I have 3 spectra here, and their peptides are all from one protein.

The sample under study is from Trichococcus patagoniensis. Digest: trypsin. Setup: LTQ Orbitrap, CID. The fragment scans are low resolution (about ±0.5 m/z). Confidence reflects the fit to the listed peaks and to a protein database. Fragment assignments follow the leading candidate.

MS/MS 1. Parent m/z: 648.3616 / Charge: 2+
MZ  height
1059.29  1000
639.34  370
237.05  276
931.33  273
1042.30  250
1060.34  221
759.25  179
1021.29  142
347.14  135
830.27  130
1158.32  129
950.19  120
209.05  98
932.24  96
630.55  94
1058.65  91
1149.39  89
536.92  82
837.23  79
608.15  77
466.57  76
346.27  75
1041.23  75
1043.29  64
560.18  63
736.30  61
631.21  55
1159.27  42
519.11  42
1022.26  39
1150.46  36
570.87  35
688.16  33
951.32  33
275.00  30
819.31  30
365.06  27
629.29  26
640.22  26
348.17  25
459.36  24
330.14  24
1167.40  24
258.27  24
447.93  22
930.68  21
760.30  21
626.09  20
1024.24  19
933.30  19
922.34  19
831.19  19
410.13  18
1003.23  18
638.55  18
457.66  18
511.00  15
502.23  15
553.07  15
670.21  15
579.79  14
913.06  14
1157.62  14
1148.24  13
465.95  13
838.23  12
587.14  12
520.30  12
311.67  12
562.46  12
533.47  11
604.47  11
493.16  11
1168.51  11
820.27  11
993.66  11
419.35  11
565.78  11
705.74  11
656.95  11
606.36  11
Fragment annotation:
  209.05 a(2)+
  237.05 b(2)+
  275.00 y(2)+
  346.27 y(3)+
  347.14 b(3)-H2O+
  365.06 b(3)+
  447.93 b(4)-H2O+
  459.36 y(4)+
  519.11 b(5)-H2O+
  520.30 b(5)-H2O+ isotope
  536.92 b(5)+
  560.18 y(5)+
  608.15 b(6)+
  639.34 p-H2O++
  688.16 y(6)+
  736.30 b(7)+
  759.25 y(7)+
  760.30 y(7)+ isotope
  819.31 b(8)-H2O+
  830.27 y(8)+
  831.19 y(8)+ isotope
  837.23 b(8)+
  838.23 b(8)+ isotope
  931.33 y(9)+
  950.19 b(9)+
  951.32 b(9)+ isotope
  1021.29 b(10)+
  1022.26 b(10)+ isotope
  1042.30 y(10)-NH3+
  1043.29 y(10)-NH3+ isotope
  1059.29 y(10)+
  1060.34 y(10)+ isotope
  1149.39 b(11)+
  1150.46 b(11)+ isotope
  1158.32 y(11)+
  1159.27 y(11)+ isotope
Interpretation: HVQTAAQTLAQK - 0.99

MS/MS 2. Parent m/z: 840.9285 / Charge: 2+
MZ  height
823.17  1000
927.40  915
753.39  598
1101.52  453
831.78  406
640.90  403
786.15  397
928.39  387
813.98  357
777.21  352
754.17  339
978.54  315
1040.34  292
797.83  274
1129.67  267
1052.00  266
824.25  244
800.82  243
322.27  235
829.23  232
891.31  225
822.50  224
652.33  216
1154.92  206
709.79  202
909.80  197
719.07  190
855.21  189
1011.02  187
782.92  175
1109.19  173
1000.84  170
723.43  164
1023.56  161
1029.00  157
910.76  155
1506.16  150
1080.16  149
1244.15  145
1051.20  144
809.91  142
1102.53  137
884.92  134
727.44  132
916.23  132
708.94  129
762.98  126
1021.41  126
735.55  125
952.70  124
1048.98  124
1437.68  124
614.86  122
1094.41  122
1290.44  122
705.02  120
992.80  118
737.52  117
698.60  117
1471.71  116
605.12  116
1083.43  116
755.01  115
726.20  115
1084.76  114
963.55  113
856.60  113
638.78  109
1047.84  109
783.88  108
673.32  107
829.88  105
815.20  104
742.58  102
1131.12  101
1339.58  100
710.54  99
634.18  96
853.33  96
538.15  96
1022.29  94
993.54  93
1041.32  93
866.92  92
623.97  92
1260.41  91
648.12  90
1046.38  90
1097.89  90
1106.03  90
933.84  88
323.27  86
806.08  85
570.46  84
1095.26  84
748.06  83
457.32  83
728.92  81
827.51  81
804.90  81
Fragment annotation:
  322.27 y(2)+
  457.32 b(4)+
  538.15 y(4)+
  652.33 y(5)+
  753.39 y(6)+
  831.78 p-H2O++
  927.40 y(8)+
  1040.34 y(9)+
  1041.32 y(9)+ isotope
  1339.58 y(12)+
Interpretation: IDIDALLSSTNTDFR - 0.99

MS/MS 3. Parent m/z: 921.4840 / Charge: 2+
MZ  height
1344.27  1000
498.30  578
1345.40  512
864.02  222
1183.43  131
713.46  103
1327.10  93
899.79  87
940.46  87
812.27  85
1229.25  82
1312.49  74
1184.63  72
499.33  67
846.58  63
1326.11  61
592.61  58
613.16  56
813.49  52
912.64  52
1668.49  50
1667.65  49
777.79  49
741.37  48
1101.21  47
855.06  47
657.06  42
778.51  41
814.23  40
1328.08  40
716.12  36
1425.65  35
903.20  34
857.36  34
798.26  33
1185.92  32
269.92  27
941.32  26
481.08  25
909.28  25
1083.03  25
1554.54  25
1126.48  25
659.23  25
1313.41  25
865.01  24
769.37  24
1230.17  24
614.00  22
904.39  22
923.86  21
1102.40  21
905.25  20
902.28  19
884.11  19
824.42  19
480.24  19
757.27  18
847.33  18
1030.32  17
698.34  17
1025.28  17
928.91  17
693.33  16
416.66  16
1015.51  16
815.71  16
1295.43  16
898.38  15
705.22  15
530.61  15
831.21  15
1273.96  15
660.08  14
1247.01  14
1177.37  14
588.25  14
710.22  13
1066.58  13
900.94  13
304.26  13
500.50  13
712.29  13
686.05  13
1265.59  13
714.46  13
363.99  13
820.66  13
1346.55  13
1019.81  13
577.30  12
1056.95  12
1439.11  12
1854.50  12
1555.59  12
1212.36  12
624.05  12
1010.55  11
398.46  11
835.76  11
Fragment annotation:
  481.08 y(4)-NH3+
  498.30 y(4)+
  499.33 y(4)+ isotope
  613.16 y(5)+
  614.00 y(5)+ isotope
  659.23 b(6)+
  713.46 y(12)++
  716.12 b(7)+
  741.37 y(6)+
  812.27 y(7)+
  864.02 y(15)++
  940.46 y(8)+
  941.32 y(8)+ isotope
  1101.21 b(10)+
  1102.40 b(10)+ isotope
  1126.48 y(9)+
  1183.43 y(10)+
  1229.25 b(11)+
  1230.17 b(11)+ isotope
  1312.49 y(11)+
  1313.41 y(11)+ isotope
  1344.27 b(12)+
  1345.40 b(12)+ isotope
  1425.65 y(12)+
  1667.65 b(15)+
  1668.49 b(15)+ isotope
Interpretation: DTAELEGWQAKDPLIR - 0.99

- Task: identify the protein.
  Pyruvate dehydrogenase E1 component subunit alpha (C8U37_101217, A0A2T5IRE5).

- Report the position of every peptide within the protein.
  IDIDALLSSTNTDFR (8-22), HVQTAAQTLAQK (212-223), DTAELEGWQAKDPLIR (284-299).

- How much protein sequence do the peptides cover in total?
  Covered: 43 of 369 residues = 12%.